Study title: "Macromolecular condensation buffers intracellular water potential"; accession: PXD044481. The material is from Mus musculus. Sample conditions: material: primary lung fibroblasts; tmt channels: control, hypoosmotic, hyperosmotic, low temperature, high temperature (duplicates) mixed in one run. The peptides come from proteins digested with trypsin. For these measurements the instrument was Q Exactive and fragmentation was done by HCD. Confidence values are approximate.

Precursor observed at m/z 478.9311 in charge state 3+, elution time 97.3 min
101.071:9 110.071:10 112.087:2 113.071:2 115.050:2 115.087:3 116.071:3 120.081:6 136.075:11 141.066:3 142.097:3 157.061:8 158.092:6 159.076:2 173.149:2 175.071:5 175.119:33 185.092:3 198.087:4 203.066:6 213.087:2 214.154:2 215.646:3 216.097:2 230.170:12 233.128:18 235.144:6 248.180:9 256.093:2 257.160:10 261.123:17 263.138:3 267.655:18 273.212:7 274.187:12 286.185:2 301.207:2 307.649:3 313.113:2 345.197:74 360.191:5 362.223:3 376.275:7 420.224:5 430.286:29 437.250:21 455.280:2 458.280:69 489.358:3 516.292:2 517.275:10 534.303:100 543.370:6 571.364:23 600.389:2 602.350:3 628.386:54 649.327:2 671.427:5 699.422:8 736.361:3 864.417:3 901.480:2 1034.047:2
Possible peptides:
* [TMT6plex]-DILGASDPYVR - confident, 99%
Modifications: a TMT 6/10/11-plex tag on the N-terminus | Calculated mass: 1433.7717 Da | Error: -0.2 ppm | Share of listed intensity explained: 86% | Protein: E3 ubiquitin-protein ligase NEDD4 (Nedd4, P46935) | Protein positions: 94-104 | Organism: Mus musculus | Measured neutral mass: 1433.771 Da | Order taken from the database: none
Annotation: {"534.303": "y4+", "345.197": "b1+", "458.280": "b2+", "628.386": "b4+", "175.119": "y1+", "430.286": "a2+", "571.364": "b3+", "437.250": "y3+", "233.128": "internal PY-CO", "267.655": "y4++", "261.123": "internal PY", "230.170": "whole tag", "274.187": "y2+", "136.075": "Imm-Y", "257.160": "y2-NH3+", "517.275": "y4-NH3+", "699.422": "b5+", "235.144": "internal YV-CO", "203.066": "internal SD", "158.092": "y1-NH3+", "543.370": "a3+", "175.071": "internal SD-CO", "420.224": "y3-NH3+", "671.427": "a5+", "360.191": "internal PYV", "198.087": "internal GAS-H2O", "263.138": "internal YV", "736.361": "y6+", "141.066": "internal AS-H2O", "864.417": "y8+", "185.092": "internal DP-CO", "112.087": "Imm-R-NH3", "649.327": "y5+", "159.076": "internal AS", "216.097": "internal GAS", "600.389": "a4+", "516.292": "y4-H2O+", "213.087": "internal DP", "901.480": "b7+"}